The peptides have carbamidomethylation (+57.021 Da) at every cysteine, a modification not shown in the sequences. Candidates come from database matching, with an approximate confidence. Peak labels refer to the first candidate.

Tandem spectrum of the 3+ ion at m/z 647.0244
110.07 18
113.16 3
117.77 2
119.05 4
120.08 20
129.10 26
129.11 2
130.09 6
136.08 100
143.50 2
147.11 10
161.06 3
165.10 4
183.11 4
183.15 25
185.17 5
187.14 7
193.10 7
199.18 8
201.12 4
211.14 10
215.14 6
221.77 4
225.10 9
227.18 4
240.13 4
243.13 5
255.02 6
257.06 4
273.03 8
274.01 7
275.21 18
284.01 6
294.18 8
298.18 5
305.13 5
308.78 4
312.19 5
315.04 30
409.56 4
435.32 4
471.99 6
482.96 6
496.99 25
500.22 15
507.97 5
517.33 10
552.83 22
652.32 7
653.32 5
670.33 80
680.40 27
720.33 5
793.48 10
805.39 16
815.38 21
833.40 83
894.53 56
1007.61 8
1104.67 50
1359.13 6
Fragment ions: 147.11: y1 | 275.21: y2 | 680.40: y5 | 793.48: y6 | 894.53: y7 | 1007.61: y8 | 129.10: y1-H2O | 130.09: y1-NH3 | 187.14: int LT-CO | 215.14: int LT | 243.13: int LE | 110.07: imm(H) | 136.08: imm(Y)
Match: HNNHMAKVLTLELYKK 90%
PTMs: none
Calculated mass: 1938.0509 Da
Precursor mass error: +0.2 ppm

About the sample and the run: Sample: Homo sapiens. The proteins were cleaved with trypsin. Acquired with HCD fragmentation.